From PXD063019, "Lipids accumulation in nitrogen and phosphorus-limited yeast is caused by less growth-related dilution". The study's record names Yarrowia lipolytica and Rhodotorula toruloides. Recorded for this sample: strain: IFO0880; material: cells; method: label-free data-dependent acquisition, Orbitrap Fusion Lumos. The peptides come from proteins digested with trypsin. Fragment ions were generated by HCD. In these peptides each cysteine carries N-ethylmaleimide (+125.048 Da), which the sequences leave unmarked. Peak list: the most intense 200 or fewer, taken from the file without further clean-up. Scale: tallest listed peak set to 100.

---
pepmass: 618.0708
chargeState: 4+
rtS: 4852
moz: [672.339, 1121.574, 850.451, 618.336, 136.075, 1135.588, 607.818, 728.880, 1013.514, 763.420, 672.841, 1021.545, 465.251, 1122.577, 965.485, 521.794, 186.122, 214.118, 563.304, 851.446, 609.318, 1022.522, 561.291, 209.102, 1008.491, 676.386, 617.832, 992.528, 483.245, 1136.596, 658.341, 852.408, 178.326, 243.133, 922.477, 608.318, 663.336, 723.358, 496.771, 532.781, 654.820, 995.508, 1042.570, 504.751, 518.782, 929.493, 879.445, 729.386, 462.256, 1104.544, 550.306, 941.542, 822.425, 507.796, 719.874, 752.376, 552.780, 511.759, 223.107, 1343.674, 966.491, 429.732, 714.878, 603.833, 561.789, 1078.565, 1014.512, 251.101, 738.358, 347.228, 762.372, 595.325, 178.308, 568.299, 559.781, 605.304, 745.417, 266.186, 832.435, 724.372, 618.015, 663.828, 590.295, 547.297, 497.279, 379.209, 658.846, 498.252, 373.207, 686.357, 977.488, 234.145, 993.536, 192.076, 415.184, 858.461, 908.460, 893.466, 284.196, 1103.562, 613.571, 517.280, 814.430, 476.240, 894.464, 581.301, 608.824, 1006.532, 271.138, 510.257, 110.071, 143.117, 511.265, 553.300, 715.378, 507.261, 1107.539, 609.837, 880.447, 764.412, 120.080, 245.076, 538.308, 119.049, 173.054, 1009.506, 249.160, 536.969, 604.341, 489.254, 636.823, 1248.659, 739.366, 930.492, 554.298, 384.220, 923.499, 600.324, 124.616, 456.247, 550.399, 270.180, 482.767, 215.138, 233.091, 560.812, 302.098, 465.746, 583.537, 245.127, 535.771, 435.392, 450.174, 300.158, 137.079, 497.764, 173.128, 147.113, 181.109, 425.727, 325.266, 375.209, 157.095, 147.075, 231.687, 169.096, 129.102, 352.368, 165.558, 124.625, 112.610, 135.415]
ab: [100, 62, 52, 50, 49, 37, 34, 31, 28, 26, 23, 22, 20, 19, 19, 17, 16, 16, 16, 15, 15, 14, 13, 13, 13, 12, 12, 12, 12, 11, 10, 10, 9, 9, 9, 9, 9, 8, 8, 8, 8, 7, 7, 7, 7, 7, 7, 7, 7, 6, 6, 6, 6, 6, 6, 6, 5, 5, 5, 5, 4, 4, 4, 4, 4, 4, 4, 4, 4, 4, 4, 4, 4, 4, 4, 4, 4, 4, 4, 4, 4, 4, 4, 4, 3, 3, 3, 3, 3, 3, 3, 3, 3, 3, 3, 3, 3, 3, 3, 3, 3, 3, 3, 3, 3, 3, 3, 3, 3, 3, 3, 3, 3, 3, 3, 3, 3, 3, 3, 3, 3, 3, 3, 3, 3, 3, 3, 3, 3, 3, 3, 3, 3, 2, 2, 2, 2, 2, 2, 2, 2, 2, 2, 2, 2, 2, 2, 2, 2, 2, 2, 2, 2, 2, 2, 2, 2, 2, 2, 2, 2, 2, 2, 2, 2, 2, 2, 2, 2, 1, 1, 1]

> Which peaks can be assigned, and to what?
147.113 (y1 +K) | 234.145 (y2 +S) | 347.228 (y3 +L) | 462.256 (y4 +D) | 563.304 (y5 +T) | 676.386 (y6 +L) | 763.420 (y7 +S) | 850.451 (y8 +S) | 425.727 (y8++) | 1013.514 (y9 +Y) | 507.261 (y9++) | 209.102 (b2 +AH) | 379.209 (b4 +GL) | 858.461 (b9) | 429.732 (b9++) | 929.493 (b10 +A) | 465.251 (b10++) | 1042.570 (b11 +I) | 521.794 (b11++) | 550.306 (b12++ +G) | 607.818 (b13++ +D) | 1343.674 (b14 +E) | 672.339 (b14++) | 728.880 (b15++ +L) | 129.102 (y1-H2O) | 373.207 (y7-H2O++) | 832.435 (y8-H2O) | 995.508 (y9-H2O) | 498.252 (y9-H2O++) | 762.372 (y14-NH3++) | 456.247 (b10-H2O++) | 663.336 (b14-H2O++) | 719.874 (b15-H2O++) | 181.109 (a2) | 613.571 (precursor-H2O++++) | 173.054 (GD internal) | 215.138 (LT internal) | 223.107 (YS-CO internal) | 233.091 (YS-H2O internal) | 243.133 (EL internal) | 245.076 (DE internal) | 251.101 (YS internal) | 270.180 (GLV internal) | 284.196 (LVA internal) | 302.098 (GDE internal) | 415.184 (IGDE internal) | 110.071 (imm(H)) | 136.075 (imm(Y)) | 137.079 (imm(Y) 13C) | 608.318 (b13++ 13C) | 608.824 (b13++ 13C2) | 672.841 (b14++ 13C) | 729.386 (b15++ 13C) | 930.492 (b10 13C) | 1014.512 (y9 13C)

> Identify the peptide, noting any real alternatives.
{"AHGLVAHTAAIGDELYSSLTDLSK": "high"}

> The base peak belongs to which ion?
The ion observed at m/z 672.339 is b14++. It represents the first 14 residues (AHGLVAHTAAIGDE), charge 2+.

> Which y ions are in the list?
y1, y2, y3, y4, y5, y6, y7, y8 and y9.

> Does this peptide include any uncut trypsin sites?
Zero.